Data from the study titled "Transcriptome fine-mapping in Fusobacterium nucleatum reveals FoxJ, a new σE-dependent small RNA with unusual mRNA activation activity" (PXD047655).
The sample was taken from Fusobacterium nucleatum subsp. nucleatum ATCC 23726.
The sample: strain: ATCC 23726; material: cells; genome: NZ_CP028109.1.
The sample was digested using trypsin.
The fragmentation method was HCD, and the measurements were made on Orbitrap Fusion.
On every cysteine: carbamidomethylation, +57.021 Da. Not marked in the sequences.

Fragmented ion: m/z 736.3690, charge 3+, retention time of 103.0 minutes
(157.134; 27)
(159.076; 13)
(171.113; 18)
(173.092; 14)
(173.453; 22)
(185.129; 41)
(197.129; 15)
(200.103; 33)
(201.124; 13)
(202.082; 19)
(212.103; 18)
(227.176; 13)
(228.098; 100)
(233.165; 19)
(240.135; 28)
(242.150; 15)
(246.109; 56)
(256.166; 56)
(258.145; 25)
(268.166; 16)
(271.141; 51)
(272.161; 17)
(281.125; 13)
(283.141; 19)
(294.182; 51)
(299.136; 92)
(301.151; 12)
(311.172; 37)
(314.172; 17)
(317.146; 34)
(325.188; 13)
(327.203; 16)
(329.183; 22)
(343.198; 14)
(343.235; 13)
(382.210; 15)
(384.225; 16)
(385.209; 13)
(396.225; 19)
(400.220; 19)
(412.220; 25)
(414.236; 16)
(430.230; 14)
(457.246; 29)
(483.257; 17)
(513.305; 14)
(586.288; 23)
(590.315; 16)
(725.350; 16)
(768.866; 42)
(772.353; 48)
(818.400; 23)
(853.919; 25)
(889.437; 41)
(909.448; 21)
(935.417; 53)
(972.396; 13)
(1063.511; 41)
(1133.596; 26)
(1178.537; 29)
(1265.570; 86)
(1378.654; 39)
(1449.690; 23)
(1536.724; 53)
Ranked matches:
1. SGTALAAVSALSDKYGEEYFK: 0.99
Explained intensity: 71%; Cleavages seen: 16 of 20; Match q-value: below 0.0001; Observed mass: 2206.085 Da
Peaks accounted for:
(157.134; 27) = internal AL-CO
(159.076; 13) = internal GT
(171.113; 18) = internal AV
(173.092; 14) = internal TA
(173.453; 22) = unassigned
(185.129; 41) = internal AL
(197.129; 15) = unassigned
(200.103; 33) = unassigned
(201.124; 13) = internal LS
(202.082; 19) = unassigned
(212.103; 18) = unassigned
(227.176; 13) = unassigned
(228.098; 100) = b3-H2O
(233.165; 19) = unassigned
(240.135; 28) = internal AVS-H2O
(242.150; 15) = internal AAV
(246.109; 56) = b3
(256.166; 56) = internal ALA
(258.145; 25) = internal AVS
(268.166; 16) = unassigned
(271.141; 51) = unassigned
(272.161; 17) = internal SAL
(281.125; 13) = unassigned
(283.141; 19) = unassigned
(294.182; 51) = y2
(299.136; 92) = b4-H2O
(301.151; 12) = unassigned
(311.172; 37) = unassigned
(314.172; 17) = unassigned
(317.146; 34) = b4
(325.188; 13) = unassigned
(327.203; 16) = internal ALAA
(329.183; 22) = internal AAVS
(343.198; 14) = internal GTAL
(343.235; 13) = unassigned
(382.210; 15) = unassigned
(384.225; 16) = unassigned
(385.209; 13) = unassigned
(396.225; 19) = unassigned
(400.220; 19) = unassigned
(412.220; 25) = b5-H2O
(414.236; 16) = unassigned
(430.230; 14) = b5
(457.246; 29) = y3
(483.257; 17) = b6-H2O
(513.305; 14) = unassigned
(586.288; 23) = y4
(590.315; 16) = unassigned
(725.350; 16) = y12 2+
(768.866; 42) = y13 2+
(772.353; 48) = y6
(818.400; 23) = y14 2+
(853.919; 25) = y15 2+
(889.437; 41) = y16 2+
(909.448; 21) = unassigned
(935.417; 53) = y7
(972.396; 13) = unassigned
(1063.511; 41) = y8
(1133.596; 26) = unassigned
(1178.537; 29) = y9
(1265.570; 86) = y10
(1378.654; 39) = y11
(1449.690; 23) = y12
(1536.724; 53) = y13